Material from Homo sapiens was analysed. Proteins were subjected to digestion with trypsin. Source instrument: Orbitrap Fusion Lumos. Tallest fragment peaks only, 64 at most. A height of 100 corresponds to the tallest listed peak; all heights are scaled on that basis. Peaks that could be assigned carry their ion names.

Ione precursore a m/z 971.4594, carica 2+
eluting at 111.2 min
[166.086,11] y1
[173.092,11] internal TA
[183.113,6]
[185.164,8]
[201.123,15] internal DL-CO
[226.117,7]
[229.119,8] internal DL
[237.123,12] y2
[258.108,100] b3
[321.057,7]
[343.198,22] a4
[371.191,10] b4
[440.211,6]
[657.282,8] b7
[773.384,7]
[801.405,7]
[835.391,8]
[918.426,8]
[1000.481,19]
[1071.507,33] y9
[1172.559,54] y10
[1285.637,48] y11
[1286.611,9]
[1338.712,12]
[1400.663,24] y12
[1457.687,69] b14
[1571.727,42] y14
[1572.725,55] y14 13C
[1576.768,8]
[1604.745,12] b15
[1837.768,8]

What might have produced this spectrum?
AADLNGDLTATREEFTAF
Posterior probability: 0.99

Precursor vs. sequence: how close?
The m/z should be 971.4631 in theory, so the error is -3.8 ppm.

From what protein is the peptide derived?
Reticulocalbin-1 (RCN1, Q15293), residues 177 to 194.